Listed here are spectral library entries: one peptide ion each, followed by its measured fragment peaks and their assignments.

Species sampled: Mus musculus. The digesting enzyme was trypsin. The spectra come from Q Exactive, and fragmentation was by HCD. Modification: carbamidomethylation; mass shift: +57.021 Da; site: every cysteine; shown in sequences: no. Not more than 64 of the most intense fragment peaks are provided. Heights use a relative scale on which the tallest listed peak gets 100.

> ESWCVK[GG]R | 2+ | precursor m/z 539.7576
[84.045,4.6] = Imm-E-H2O
[84.081,29.2]
[86.096,20.6]
[87.055,10.5]
[102.055,10.4] = a1
[115.050,11.8]
[119.081,10.0]
[120.081,10.3]
[129.102,9.4]
[130.065,9.6]
[132.080,4.0]
[133.043,19.1] = Imm-C(cam)
[147.112,4.5]
[158.059,9.5]
[159.091,100.0] = Imm-W
[171.076,13.3]
[175.118,32.5] = y1
[187.086,12.9]
[189.086,14.4] = a2
[197.103,10.3]
[199.070,8.6] = b2-H2O
[204.113,4.0]
[214.130,4.3]
[215.138,4.8]
[230.112,3.6]
[232.140,14.4]
[246.122,8.9] = int. SW-CO
[274.117,6.9] = int. SW
[310.168,4.6]
[338.679,8.0] = y4++
[357.153,3.9]
[360.234,4.4]
[367.138,10.7]
[385.148,10.7] = b3-H2O
[402.177,8.0]
[403.208,4.1]
[406.727,3.4]
[409.209,3.3]
[417.255,47.7] = y2
[423.205,10.7] = y5-NH3++
[431.719,12.2] = y5++
[454.171,4.4]
[459.302,8.3]
[473.729,19.3]
[488.014,3.8]
[491.218,3.5]
[502.243,11.9] = int. CVK[GG]
[516.324,51.7] = y3
[528.532,11.3]
[528.785,15.8]
[530.750,8.4] = precursor-H2O++
[548.239,16.5]
[619.331,4.0]
[661.321,10.1]
[676.354,93.1] = y4
[688.350,7.5]
[689.358,8.4]
[731.432,6.0]
[776.347,10.4]
[777.340,7.0]
[836.426,3.4]
[862.430,27.2] = y5
[946.456,7.1]
[955.464,3.5]
Estimated confidence: very high

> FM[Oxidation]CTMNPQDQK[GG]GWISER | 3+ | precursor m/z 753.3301
[175.119,20.1] = y1
[199.181,4.4]
[203.117,13.2]
[214.086,100.0]
[226.118,12.7] = int. PQ
[231.113,14.8] = b2-CH4SO
[244.075,6.1] = int. CT-H2O
[262.085,12.5] = int. CT
[278.084,5.0]
[295.111,27.3] = b2
[304.162,6.1] = y2
[308.073,2.6] = int. M[Oxidation]C
[341.145,13.7] = int. PQD
[375.116,6.2] = int. CTM-H2O
[391.144,4.3] = b3-CH4SO
[391.193,46.9] = y3
[393.127,7.1] = int. CTM
[455.141,4.8] = b3
[462.150,4.7]
[465.180,6.1]
[469.204,7.0] = int. PQDQ
[479.174,2.3]
[486.235,7.4]
[495.263,4.3] = y7++
[501.326,7.4]
[504.278,24.2] = y4
[507.169,11.3] = int. CTMN
[538.179,5.1] = b4-H2O
[550.287,4.6] = y8-H2O++
[550.782,5.8] = y8-NH3++
[556.189,5.7] = b4
[611.225,2.5]
[669.220,2.2] = b5-H2O
[672.334,5.9]
[687.233,5.1] = b5
[690.355,20.1] = y5
[693.984,2.2]
[700.853,2.3]
[711.344,9.5] = int. PQDQK[GG]
[711.842,9.8]
[720.359,4.2] = y11-H2O++
[720.851,8.8] = y11-NH3++
[729.360,69.9] = y11++
[731.975,2.6]
[737.273,6.4] = b6-CH4SO
[744.408,7.7]
[744.898,10.9]
[747.378,77.5] = y6
[777.870,6.1] = y12-NH3++
[784.248,2.6] = b6-NH3
[786.379,11.4] = y12++
[801.271,15.1] = b6
[851.908,2.8] = y13++
[902.425,5.4] = y14++
[925.419,4.8]
[973.934,7.0] = y15-NH3++
[982.446,5.6] = y15++
[989.514,21.6] = y7
[1117.574,17.6] = y8
[1232.603,22.7] = y9
[1360.653,5.6] = y10
[1457.708,28.0] = y11
[1571.771,5.7]
[1572.751,2.7]
Estimated confidence: very high

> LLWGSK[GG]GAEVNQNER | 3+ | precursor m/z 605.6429
[129.102,13.3]
[132.081,9.8]
[136.076,9.1]
[159.091,55.2] = Imm-W
[175.118,16.5] = y1
[199.180,100.0] = a2
[201.123,8.7]
[227.177,31.0] = b2
[529.240,10.9] = y4-NH3
[546.262,16.0] = y4
[660.308,71.2] = y5
[673.325,10.0] = y11++
[701.839,13.5] = y12++
[731.887,11.6]
[759.375,47.7] = y6
[794.875,42.0] = y13++
[830.374,12.3]
[888.425,15.1] = y7
[959.452,13.9] = y8
[1016.472,64.0] = y9
[1017.494,31.5]
Estimated confidence: very high

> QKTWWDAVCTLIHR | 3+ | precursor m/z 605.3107
[129.102,24.1]
[130.065,21.0]
[132.081,3.0]
[133.043,16.7] = Imm-C(cam)
[136.075,4.8]
[143.118,4.5]
[159.091,22.5] = Imm-W
[175.119,30.5] = y1
[187.071,3.2] = int. DA
[187.087,3.1]
[187.143,4.1]
[222.123,3.6]
[239.150,15.9] = b2-H2O
[240.134,14.8] = b2-NH3
[260.138,11.0] = int. TW-CO
[285.086,3.3]
[288.134,13.4] = int. TW
[312.177,25.0] = y2
[358.207,3.9] = b3
[373.153,3.4]
[400.214,14.8] = y6++
[408.234,2.8] = y3-NH3
[425.261,35.4] = y3
[426.210,3.1]
[435.715,2.8]
[485.263,3.8] = y8++
[527.257,3.2] = b4-NH3
[538.346,26.0] = y4
[599.304,3.9] = precursor-H2O+++
[627.309,3.3] = y10-NH3++
[635.819,4.4] = y10++
[639.392,42.0] = y5
[690.398,3.7]
[712.352,3.2] = b5-H2O
[713.343,3.0] = b5-NH3
[764.424,3.7]
[770.354,3.5]
[781.412,3.4] = y6-H2O
[782.389,5.5] = y6-NH3
[799.423,100.0] = y6
[828.366,5.5] = b6-NH3
[898.497,19.3] = y7
[899.400,9.1] = b7-NH3
[927.494,3.9]
[969.523,11.8] = y8
[997.493,3.9] = b8-H2O
[1084.550,15.5] = y9
[1270.630,5.6] = y10
Estimated confidence: very high

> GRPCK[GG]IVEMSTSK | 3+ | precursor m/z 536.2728
[115.050,7.6]
[120.081,8.3]
[129.102,18.9] = y1-H2O
[130.086,7.2] = y1-NH3
[136.076,7.3]
[141.102,13.0]
[147.113,13.9] = y1
[157.133,16.8]
[175.119,5.3]
[185.128,11.0]
[185.164,5.8]
[197.103,23.7] = b2-NH3
[201.123,5.7] = int. VE-CO
[214.130,25.4] = b2
[216.134,5.6] = y2-H2O
[229.118,9.2] = int. VE
[234.144,18.2] = y2
[271.139,12.2]
[283.165,5.5]
[299.061,11.2]
[300.157,6.1]
[311.673,8.8]
[328.667,15.9]
[335.192,14.0] = y3
[342.703,7.8]
[347.694,6.1]
[356.699,6.6]
[357.177,19.4] = b5++
[371.212,26.6]
[384.201,9.9]
[385.211,5.8]
[389.250,6.2]
[390.213,9.6]
[391.209,8.1]
[399.723,100.0]
[413.720,13.5] = b6++
[420.746,5.7]
[422.223,23.5] = y4
[426.746,4.8]
[443.215,5.1] = a4
[449.258,16.3]
[463.255,7.0] = b7++
[471.212,17.9] = b4
[488.239,38.1]
[498.259,5.1]
[498.594,7.4]
[517.263,5.7] = y12+++
[553.264,36.8] = y5
[599.304,7.1]
[613.310,4.9] = int. PCK[GG]I
[631.375,7.1]
[656.332,10.0] = int. RPCK[GG]
[664.298,18.8] = y6-H2O
[682.306,76.2] = y6
[685.358,8.6] = a5
[713.349,31.2] = b5
[720.384,5.4]
[746.882,6.3]
[760.420,8.2]
[781.374,81.9] = y7
[798.438,12.2] = a6
[826.436,16.5] = b6
[889.465,13.7]
[894.453,16.5] = y8
Estimated confidence: very high

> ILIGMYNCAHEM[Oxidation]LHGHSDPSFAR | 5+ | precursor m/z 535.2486
[189.069,7.2] = int. GM
[199.180,97.9] = a2
[227.175,43.3] = b2
[246.156,5.0] = y2
[257.131,2.7]
[267.116,7.4]
[278.114,6.0] = int. YN
[284.195,3.0] = int. LIG
[289.158,8.0] = y5++
[299.062,2.5]
[391.201,10.3]
[393.227,11.8] = y3
[397.147,2.9] = int. GHSD
[438.144,2.6] = int. YNC
[438.238,2.9]
[458.714,3.0] = y8++
[480.256,10.9] = y4
[487.226,6.1] = y9++
[513.599,2.9]
[547.294,8.6]
[556.257,2.8]
[577.308,100.0] = y5
[617.262,2.7]
[623.265,5.0] = y16+++
[623.603,6.6] = y16+++ M+1
[639.951,8.0]
[646.247,2.8]
[655.611,5.8]
[661.282,28.7] = y17+++
[661.379,2.6]
[685.817,5.5] = y12++
[688.631,6.1]
[692.336,5.7] = y6
[694.304,16.8]
[694.969,5.4]
[703.273,8.6]
[709.636,7.3]
[710.298,7.4]
[715.638,38.2] = y18+++
[737.982,2.5]
[750.341,9.3] = y13++
[751.322,5.6]
[752.802,5.2]
[756.993,16.7]
[759.321,10.2] = y19+++
[772.321,5.0]
[772.650,8.6]
[778.325,50.8] = y20+++
[779.358,19.3] = y7
[784.799,12.5]
[786.860,8.7]
[818.865,14.5] = y14++
[822.384,5.1] = y15-CH4SO++
[846.834,8.0]
[854.383,11.1] = y15++
[878.836,16.7]
[916.418,2.9] = y8
[934.400,6.7] = y16++
[935.380,5.3]
[959.430,4.2]
[973.446,9.9] = y9
[991.421,5.4] = y17++
[1040.963,2.6]
[1072.956,5.4] = y18++
Estimated confidence: very high